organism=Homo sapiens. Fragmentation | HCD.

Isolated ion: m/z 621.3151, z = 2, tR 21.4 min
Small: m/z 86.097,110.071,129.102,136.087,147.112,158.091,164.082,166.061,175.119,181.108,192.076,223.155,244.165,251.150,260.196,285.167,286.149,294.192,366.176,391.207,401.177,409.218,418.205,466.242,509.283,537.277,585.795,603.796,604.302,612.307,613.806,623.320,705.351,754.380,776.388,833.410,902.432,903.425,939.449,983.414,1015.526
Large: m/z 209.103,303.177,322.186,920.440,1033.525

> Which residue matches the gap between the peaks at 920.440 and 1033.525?
The residue matching the gap of 113.085 is leucine or isoleucine (L/I), residue mass 113.084.

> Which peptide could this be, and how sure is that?
AHISGATSVDQR
How sure: confident

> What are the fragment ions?
86.097 [Imm-L/I], 110.071 [Imm-H], 158.091 [y1-NH3], 175.119 [y1], 181.108 [a2], 209.103 [b2], 223.155 [int(HI-CO)], 251.150 [int(HI)], 285.167 [y2-H2O], 286.149 [y2-NH3], 294.192 [a3], 303.177 [y2], 322.186 [b3], 391.207 [b4-H2O], 401.177 [y3-NH3], 409.218 [b4], 418.205 [y3], 466.242 [b5], 509.283 [a6], 537.277 [b6], 585.795 [y11++], 604.302 [y5], 612.307 [precursor-H2O++], 705.351 [y6], 776.388 [y7], 833.410 [y8], 902.432 [y9-H2O], 920.440 [y9], 939.449 [b10], 1033.525 [y10]

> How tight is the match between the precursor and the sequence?
That is an error of -0.3 ppm, since the calculated m/z is 621.3153.

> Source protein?
Nucleolar RNA helicase 2 (DDX21, Q9NR30), residues 616 to 627.

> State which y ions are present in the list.
y1, y2, y3, y5, y6, y7, y8, y9, y10 and y11.

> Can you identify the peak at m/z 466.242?
m/z 466.242 is labelled b5, which refers to the first 5 residues (AHISG), charge 1+.